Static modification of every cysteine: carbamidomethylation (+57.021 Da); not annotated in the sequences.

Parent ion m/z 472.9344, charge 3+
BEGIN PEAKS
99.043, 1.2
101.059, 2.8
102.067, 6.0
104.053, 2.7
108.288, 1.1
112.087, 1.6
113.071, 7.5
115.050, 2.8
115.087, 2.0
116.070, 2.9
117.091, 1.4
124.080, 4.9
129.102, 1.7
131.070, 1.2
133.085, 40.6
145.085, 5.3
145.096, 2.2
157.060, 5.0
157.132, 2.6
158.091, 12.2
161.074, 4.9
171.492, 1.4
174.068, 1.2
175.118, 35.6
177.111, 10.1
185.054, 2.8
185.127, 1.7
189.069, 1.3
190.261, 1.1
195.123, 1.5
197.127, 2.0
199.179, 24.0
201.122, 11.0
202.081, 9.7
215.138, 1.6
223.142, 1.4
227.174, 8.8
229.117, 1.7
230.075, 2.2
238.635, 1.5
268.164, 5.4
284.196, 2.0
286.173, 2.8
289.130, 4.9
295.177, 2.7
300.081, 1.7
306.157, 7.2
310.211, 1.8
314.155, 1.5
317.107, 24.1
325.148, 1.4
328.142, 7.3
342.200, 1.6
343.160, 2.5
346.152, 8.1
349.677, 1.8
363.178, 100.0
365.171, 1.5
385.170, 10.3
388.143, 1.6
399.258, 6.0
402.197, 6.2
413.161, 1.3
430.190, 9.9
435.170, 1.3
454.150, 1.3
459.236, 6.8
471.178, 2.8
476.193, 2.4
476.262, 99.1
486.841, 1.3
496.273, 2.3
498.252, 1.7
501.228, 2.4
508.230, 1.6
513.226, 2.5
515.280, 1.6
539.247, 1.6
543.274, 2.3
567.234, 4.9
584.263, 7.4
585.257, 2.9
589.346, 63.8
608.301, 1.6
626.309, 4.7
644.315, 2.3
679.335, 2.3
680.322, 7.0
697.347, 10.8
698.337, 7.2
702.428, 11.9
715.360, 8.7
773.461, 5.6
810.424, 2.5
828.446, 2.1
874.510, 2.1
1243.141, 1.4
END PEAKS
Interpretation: SNDILTAIILGMR 99%
PTMs: none; Formula: C61H109N17O19S; Precursor error: +0.5 ppm; Backbone bonds with an ion: 11 of 12; Protein: Importin N-terminal domain-containing protein (TRIADDRAFT_54185, B3RRC4); Observed mass: 1415.781 Da; Order taken from the database: S1-N2
Marked peaks:
m/z 104.053: Imm-M
m/z 112.087: Imm-R-NH3
m/z 157.132: int. AI-CO
m/z 158.091: y1-NH3
m/z 161.074: int. GM-CO
m/z 175.118: y1
m/z 185.054: b2-NH3
m/z 185.127: int. AI
m/z 189.069: int. GM
m/z 197.127: int. LT-H2O
m/z 199.179: int. IL-CO
m/z 201.122: int. DI-CO
m/z 202.081: b2
m/z 215.138: int. LT
m/z 227.174: int. IL
m/z 229.117: int. DI
m/z 230.075: int. ND
m/z 238.635: y4²⁺
m/z 268.164: int. LTA-H2O
m/z 284.196: int. ILG
m/z 286.173: int. LTA
m/z 289.130: y2-NH3
m/z 295.177: y5²⁺
m/z 300.081: b3-NH3
m/z 306.157: y2
m/z 317.107: b3
m/z 342.200: int. DIL
m/z 343.160: int. NDI
m/z 346.152: y3-NH3
m/z 363.178: y3
m/z 399.258: int. ILTA
m/z 402.197: a4
m/z 413.161: b4-NH3
m/z 430.190: b4
m/z 459.236: y4-NH3
m/z 476.262: y4
m/z 515.280: a5
m/z 543.274: b5
m/z 589.346: y5
m/z 626.309: b6-H2O
m/z 644.315: b6
m/z 697.347: b7-H2O
m/z 698.337: b7-NH3
m/z 702.428: y6
m/z 715.360: b7
m/z 773.461: y7
m/z 810.424: b8-H2O
m/z 828.446: b8
m/z 874.510: y8

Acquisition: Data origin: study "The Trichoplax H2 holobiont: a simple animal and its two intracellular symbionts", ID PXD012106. Sample organism: Trichoplax sp. H2. Conditions of this sample: material: whole animals. Enzymatic digestion was performed using trypsin. Data were collected with HCD fragmentation on Q Exactive.